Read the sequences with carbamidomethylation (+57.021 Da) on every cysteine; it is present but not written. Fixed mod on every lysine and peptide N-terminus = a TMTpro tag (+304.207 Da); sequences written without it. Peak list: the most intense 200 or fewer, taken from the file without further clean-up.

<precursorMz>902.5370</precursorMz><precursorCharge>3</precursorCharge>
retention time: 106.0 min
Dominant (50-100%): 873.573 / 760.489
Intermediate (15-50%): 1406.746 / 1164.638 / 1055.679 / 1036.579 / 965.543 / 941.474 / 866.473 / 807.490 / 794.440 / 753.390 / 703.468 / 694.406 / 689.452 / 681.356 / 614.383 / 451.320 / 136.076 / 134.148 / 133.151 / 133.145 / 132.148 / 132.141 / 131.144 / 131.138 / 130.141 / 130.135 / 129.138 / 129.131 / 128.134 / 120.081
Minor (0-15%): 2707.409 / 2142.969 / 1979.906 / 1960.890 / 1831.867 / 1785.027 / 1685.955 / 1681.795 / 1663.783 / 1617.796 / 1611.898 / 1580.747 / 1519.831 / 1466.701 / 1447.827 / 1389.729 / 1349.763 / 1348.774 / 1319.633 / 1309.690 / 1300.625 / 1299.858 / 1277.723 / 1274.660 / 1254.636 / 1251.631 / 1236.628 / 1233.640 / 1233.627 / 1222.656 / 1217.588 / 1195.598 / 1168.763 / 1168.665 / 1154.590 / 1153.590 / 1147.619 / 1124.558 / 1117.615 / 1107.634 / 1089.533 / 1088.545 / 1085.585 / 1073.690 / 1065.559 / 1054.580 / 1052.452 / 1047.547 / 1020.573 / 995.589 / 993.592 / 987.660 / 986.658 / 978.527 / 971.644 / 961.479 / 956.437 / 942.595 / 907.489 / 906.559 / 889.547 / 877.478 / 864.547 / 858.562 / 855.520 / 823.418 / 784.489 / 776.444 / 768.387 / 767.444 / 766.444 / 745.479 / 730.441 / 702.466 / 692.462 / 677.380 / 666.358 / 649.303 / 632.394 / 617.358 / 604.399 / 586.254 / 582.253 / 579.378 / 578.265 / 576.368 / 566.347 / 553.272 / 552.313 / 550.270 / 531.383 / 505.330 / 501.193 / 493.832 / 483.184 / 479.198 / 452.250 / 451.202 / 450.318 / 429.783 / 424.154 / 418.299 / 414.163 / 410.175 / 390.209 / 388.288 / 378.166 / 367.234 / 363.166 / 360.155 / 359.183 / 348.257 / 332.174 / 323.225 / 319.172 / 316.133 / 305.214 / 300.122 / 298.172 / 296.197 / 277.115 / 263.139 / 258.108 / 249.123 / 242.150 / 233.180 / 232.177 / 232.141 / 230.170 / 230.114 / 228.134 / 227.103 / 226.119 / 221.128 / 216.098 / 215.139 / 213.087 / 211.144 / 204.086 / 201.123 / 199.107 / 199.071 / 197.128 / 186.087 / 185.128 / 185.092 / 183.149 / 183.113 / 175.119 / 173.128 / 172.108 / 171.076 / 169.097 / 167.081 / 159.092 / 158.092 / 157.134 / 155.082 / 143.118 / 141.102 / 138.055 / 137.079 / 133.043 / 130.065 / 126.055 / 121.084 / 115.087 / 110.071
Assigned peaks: b5 760.49; b6 873.57; y10 1406.75; b8-H2O 1055.68; y1 451.32; b4 689.45; reporter 131.14; reporter 128.13; reporter 129.14; reporter 134.15; reporter 132.14; y4 807.49; reporter 133.15; reporter 130.14; reporter 132.15; reporter 129.13; reporter 131.14; reporter 130.14; reporter 133.15; y3 694.41; b8 1073.69; b7 986.66; y2 566.35; b9-H2O 1168.76; b1 418.30; b3 576.37; cleaved tag 305.21; y10-NH3 1389.73; b2 505.33; int. PSDN 414.16; y5 906.56; y3-NH3 677.38; b10 1299.86; y7 1107.63; b7 iso1 987.66; y6 993.59; int. PSDNS 501.19; y9 1309.69; y8 1222.66; int. PSD 300.12; y11 1519.83
Sequence: LSALALLSLLPSDNSVIQDK, 99%
Mods: only the fixed ones; Calculated monoisotopic mass: 2704.5872 Da; Explained intensity: 46%; Cleavages seen: 19 of 19; Neutral mass: 2704.589 Da; Residues whose order the peaks leave open: none

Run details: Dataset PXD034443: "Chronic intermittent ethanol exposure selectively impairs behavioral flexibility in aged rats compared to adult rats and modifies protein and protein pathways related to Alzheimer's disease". Sample: Rattus norvegicus. Experimental condition: material: hippocampus; time: aged (70 weeks old at start); tmt mix: ethanol gavage and water gavage rats; fraction: 1. Enzymatic digestion was performed using trypsin. The mass spectrometer used for acquisition was Q Exactive HF.